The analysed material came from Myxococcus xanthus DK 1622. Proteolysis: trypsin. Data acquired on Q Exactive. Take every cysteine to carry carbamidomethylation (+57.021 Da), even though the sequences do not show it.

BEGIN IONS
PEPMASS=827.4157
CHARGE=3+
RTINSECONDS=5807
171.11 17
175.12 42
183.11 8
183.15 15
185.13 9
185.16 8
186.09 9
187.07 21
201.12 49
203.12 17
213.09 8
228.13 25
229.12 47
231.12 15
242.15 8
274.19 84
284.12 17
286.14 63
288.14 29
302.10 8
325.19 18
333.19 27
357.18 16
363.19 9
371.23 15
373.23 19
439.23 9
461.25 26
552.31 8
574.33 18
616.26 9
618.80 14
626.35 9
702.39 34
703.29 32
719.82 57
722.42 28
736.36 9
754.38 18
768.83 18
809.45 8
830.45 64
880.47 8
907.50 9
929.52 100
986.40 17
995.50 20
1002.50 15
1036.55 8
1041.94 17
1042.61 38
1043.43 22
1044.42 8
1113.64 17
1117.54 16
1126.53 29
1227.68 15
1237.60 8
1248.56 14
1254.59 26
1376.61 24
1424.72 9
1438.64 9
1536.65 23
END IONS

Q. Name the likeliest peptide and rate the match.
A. MEAHFSPGEGPLNAIVQQIQSAR [99%]

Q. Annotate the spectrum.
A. y8 at 929.52, y7 at 830.45, b14 2+ at 719.82, y1 at 175.12, y9 at 1042.61, y6 at 702.39, b6 at 703.29, y3 at 333.19, y4 at 461.25, b10 at 1043.43, y5 at 574.33, internal PLN at 325.19, b9 at 986.40, y10 at 1113.64, internal PGE at 284.12, y11 at 1227.68, b5 at 616.26, b14 at 1438.64, y17-H2O 2+ at 880.47
Probably co-isolated: LDQVGIPDFEAGAMENAGLITYR (3+, m/z 827.41): b2 at 229.12, b3 at 357.18, y3 at 439.23, y4 at 552.31, y6 at 722.42, y8 at 907.50, y9 at 1036.55